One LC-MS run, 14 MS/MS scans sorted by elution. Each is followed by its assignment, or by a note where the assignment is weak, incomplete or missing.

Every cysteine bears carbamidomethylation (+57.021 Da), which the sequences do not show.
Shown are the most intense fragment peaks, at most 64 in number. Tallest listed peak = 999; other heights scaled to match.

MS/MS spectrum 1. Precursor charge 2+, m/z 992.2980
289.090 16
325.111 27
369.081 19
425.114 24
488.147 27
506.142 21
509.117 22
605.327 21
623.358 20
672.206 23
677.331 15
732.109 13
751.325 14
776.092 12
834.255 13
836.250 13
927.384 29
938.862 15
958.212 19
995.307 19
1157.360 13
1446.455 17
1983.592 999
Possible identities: unknown

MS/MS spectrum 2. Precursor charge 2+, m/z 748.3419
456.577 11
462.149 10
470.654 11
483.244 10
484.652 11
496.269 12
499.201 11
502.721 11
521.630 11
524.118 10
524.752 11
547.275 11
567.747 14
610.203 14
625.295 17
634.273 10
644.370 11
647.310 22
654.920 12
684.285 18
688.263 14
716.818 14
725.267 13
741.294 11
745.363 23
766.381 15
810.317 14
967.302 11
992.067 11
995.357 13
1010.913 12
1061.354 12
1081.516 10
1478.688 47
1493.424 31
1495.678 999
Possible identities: {"GYVEREDTNNNGK": 0.60}
Annotation: {"647.310": "y6", "1495.678": "precursor"}

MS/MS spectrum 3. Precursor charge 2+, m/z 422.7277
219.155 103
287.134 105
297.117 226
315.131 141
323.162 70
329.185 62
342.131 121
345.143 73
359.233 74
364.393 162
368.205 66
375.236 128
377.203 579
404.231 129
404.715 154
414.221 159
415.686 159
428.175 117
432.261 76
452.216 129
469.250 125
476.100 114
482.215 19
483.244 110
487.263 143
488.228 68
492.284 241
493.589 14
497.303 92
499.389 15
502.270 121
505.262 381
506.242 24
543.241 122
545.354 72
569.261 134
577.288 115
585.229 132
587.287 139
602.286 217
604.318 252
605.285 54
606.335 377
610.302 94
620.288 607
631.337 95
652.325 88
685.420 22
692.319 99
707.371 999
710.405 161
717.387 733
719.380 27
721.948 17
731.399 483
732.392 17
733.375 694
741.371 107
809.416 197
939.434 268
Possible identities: {"HTNAVFR": 0.45}
Annotation: {"404.231": "y3-NH3", "492.284": "y4", "506.242": "b5-NH3", "606.335": "y5", "652.325": "b6-H2O", "707.371": "y6"}

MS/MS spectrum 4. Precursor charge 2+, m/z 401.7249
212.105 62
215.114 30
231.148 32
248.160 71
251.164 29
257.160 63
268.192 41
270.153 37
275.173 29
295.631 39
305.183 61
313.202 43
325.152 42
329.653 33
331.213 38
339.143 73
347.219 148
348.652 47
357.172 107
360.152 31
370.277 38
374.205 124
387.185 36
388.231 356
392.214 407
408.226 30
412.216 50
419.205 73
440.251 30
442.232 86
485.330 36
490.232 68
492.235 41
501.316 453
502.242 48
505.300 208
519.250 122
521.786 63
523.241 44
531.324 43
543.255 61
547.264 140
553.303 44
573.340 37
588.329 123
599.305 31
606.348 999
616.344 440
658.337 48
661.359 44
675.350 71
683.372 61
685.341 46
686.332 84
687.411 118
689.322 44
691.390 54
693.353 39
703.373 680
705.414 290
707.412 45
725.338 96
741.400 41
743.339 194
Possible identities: {"VSDLGGVR": 0.90}
Annotation: {"251.164": "y5^2", "257.160": "y2-NH3", "313.202": "y3-H2O", "331.213": "y3", "388.231": "y4", "501.316": "y5", "599.305": "y6-NH3", "616.344": "y6", "703.373": "y7"}

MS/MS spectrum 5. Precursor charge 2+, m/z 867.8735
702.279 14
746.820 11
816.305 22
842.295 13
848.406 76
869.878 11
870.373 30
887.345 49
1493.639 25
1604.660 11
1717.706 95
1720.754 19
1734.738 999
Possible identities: no reliable match

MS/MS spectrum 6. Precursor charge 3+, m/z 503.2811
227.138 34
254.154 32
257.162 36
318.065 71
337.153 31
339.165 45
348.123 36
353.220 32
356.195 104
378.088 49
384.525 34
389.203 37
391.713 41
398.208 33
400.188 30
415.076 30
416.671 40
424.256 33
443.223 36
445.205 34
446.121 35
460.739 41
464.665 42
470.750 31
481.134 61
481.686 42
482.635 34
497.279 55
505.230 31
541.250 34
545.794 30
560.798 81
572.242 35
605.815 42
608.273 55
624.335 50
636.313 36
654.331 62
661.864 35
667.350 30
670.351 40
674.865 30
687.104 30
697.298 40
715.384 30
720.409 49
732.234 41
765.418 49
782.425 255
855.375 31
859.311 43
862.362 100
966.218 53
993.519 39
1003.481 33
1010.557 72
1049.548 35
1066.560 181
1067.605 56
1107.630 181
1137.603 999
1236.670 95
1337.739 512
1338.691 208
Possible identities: {"AVTVAGNLLDHNRK": 0.50}
Annotation: {"254.154": "b3-H2O", "353.220": "b4-H2O", "391.713": "y6^2", "424.256": "b5-H2O", "497.279": "precursor-H2O^3", "560.798": "y10-NH3^2", "782.425": "y6", "1049.548": "y9-NH3", "1066.560": "y9", "1137.603": "y10", "1236.670": "y11", "1337.739": "y12"}

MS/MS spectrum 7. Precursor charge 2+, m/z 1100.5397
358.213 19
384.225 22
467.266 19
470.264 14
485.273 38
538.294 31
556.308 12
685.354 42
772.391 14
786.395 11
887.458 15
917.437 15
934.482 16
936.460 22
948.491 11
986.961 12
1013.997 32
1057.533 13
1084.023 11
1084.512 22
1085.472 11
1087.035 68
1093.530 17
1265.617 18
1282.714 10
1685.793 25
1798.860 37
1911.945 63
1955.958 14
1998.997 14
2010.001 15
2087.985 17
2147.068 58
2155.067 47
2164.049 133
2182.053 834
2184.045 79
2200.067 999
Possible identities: unidentified

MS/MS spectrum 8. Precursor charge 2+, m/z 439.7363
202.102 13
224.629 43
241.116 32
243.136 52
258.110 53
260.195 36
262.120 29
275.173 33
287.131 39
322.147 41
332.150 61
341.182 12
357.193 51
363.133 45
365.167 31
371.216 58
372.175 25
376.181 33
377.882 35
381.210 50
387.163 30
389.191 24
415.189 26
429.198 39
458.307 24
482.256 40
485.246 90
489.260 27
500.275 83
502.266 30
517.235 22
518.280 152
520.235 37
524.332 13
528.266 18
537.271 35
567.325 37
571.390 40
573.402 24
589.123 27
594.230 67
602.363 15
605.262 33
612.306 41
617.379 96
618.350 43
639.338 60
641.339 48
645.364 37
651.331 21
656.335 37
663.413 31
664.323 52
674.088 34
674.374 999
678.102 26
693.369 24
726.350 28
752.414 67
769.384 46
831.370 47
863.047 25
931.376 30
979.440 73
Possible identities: {"GFGVEELK": 0.35}
Annotation: {"260.195": "y2", "262.120": "b3", "372.175": "int EEL", "500.275": "y4-H2O", "518.280": "y4", "674.374": "y6"}

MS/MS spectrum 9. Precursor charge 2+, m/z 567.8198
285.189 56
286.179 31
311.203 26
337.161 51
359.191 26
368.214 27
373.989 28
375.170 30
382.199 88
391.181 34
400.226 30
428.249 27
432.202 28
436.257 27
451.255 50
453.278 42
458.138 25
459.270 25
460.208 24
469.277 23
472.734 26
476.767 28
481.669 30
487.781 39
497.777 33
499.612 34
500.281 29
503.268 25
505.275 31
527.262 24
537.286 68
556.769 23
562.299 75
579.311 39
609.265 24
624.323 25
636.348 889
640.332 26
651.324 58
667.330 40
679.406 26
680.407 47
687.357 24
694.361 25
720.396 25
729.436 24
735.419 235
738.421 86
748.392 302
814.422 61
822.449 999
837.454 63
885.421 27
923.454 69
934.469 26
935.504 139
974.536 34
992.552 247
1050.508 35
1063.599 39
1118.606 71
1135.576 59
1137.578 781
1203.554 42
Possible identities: unassigned

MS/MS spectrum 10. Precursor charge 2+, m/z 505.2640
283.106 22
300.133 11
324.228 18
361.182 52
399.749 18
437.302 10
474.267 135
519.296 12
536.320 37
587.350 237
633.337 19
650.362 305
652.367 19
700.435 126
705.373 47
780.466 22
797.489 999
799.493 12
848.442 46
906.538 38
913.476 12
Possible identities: unidentified
Seems to contain ions of: NVPLILGER, charge 2, m/z 505.80; its peaks: y3 361.182, y4 474.267, y5 587.350, y6 700.435, y7 797.489

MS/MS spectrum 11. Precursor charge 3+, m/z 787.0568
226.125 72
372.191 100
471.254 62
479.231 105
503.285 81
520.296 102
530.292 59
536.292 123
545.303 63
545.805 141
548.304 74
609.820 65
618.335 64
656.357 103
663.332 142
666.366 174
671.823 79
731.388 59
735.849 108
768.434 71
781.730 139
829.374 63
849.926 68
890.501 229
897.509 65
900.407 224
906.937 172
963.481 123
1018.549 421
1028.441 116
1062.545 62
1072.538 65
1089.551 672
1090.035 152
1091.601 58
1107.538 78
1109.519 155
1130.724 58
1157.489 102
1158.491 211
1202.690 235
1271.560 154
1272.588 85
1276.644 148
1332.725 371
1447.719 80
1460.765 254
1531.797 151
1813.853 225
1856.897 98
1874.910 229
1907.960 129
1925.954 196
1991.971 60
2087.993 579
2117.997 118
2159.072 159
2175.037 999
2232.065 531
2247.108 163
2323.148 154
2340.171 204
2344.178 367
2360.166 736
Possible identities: none found

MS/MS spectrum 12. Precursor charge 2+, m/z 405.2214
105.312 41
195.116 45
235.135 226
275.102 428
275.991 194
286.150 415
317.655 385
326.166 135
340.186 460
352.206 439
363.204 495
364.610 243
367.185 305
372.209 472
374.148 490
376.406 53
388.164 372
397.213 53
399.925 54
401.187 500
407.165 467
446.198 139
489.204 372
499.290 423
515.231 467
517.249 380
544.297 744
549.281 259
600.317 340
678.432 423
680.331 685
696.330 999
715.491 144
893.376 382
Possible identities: unassigned

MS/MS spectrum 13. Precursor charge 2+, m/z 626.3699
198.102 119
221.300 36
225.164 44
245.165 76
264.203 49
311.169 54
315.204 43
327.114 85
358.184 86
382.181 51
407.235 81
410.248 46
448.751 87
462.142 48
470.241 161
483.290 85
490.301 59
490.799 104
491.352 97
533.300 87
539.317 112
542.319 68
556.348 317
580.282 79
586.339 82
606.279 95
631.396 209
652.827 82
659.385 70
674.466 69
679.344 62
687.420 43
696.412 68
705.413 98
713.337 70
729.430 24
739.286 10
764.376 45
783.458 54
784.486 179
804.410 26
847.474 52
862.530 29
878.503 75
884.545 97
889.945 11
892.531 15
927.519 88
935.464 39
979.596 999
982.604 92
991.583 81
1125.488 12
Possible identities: no reliable match

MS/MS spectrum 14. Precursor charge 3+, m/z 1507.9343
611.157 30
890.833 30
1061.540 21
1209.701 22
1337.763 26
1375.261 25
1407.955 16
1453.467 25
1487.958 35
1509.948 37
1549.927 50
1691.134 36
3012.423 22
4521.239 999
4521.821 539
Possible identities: no confident match

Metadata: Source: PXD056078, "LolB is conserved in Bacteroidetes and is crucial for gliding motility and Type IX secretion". Sample origin: Flavobacterium johnsoniae. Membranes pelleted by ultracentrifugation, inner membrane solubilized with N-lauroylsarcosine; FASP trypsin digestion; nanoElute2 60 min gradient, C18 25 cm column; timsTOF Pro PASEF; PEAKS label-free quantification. Enzyme: trypsin. The instrument in this experiment was timsTOF Pro.